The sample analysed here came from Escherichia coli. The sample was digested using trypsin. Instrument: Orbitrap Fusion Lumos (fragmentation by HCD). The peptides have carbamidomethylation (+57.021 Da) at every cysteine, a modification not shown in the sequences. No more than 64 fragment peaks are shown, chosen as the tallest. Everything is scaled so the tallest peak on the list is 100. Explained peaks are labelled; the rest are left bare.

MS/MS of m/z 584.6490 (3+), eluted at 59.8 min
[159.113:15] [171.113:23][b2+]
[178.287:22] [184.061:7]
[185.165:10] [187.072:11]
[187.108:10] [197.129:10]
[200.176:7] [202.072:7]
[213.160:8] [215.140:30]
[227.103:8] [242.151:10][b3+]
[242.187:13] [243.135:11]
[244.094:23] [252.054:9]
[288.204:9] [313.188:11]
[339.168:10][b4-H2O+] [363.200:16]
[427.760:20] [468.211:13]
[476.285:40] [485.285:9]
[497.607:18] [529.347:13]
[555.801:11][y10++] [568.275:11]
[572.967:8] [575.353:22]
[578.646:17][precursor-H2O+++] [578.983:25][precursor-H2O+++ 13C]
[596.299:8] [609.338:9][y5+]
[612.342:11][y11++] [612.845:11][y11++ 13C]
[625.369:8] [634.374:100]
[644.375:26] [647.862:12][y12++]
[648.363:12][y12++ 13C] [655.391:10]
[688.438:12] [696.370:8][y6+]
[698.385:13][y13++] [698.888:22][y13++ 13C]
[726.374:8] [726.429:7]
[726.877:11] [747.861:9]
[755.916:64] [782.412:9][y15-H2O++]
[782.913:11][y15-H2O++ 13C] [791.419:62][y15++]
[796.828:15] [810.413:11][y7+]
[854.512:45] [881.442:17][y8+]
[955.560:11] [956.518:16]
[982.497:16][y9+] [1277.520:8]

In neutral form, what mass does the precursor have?
From (m/z − 1.00728) × 3 we get 1750.925 Da.

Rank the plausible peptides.
GLADTALKTANSGYLTR
Assignment confidence: confident, 99%

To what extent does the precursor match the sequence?
Calculation gives m/z 584.6477, hence an error of +2.2 ppm.

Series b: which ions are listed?
b2 and b3.

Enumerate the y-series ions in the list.
y5, y6, y7, y8, y9, y10, y11, y12, y13 and y15.

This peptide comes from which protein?
DNA-directed RNA polymerase subunit beta' (rpoC, P0A8T8), residues 782 to 798.